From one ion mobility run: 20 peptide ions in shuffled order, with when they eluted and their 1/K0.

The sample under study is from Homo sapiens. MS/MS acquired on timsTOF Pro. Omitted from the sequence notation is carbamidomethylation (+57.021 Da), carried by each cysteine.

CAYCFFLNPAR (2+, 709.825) RT 67.6 min; 1/K0 = 1.000
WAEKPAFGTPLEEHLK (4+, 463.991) RT 51.2 min; 1/K0 = 0.840
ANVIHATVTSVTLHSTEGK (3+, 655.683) RT 41.0 min; 1/K0 = 0.962
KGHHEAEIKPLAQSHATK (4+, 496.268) RT 11.8 min; 1/K0 = 0.807
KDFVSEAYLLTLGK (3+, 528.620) RT 72.8 min; 1/K0 = 0.837
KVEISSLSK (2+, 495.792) RT 23.9 min; 1/K0 = 0.842
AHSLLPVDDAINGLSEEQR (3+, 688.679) RT 66.3 min; 1/K0 = 0.874
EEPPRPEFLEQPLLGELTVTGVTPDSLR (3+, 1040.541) RT 97.0 min; 1/K0 = 1.048
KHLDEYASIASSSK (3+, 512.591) RT 27.8 min; 1/K0 = 0.801
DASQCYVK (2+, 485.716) RT 19.6 min; 1/K0 = 0.837
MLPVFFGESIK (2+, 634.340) RT 80.0 min; 1/K0 = 0.935
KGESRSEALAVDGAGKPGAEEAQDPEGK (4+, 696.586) RT 34.0 min; 1/K0 = 0.965
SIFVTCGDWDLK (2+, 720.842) RT 71.4 min; 1/K0 = 1.013
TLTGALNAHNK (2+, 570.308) RT 21.3 min; 1/K0 = 0.932
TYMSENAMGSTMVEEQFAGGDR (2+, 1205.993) RT 65.1 min; 1/K0 = 1.245
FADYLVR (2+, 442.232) RT 46.9 min; 1/K0 = 0.782
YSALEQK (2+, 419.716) RT 17.3 min; 1/K0 = 0.800
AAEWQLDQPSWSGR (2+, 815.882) RT 59.5 min; 1/K0 = 1.062
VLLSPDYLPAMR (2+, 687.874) RT 73.8 min; 1/K0 = 1.010
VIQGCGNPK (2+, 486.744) RT 10.6 min; 1/K0 = 0.792